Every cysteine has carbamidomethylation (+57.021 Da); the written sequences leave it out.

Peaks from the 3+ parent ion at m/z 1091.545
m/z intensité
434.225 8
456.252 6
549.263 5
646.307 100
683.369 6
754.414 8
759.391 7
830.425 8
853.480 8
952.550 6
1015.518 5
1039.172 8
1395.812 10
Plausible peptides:
- GLQVGDLAVVDISATTIDEDGSTGQAIPDAESK: 90%
PTMs: none
Elemental formula: C137H226N36O56
Intensity explained: 85%
Measured neutral mass: 3271.613 Da
Order not shown by the fragments: G1-L7, D11-T23, G24-Q25, P28-D29, A30-K33
Fragment ions: {"434.23": "y4", "646.31": "y6", "683.37": "b7", "754.41": "b8", "759.39": "y7", "830.43": "y8", "853.48": "b9", "952.55": "b10", "1015.52": "y10"}

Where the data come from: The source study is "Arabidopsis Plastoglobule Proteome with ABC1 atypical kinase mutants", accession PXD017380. The sample material stems from Arabidopsis thaliana. Experimental condition: strain: Col-0; time: 2.5 weeks growth; medium: soil, 16 hour photoperiod. Cleaved with trypsin. Instrument: Q Exactive.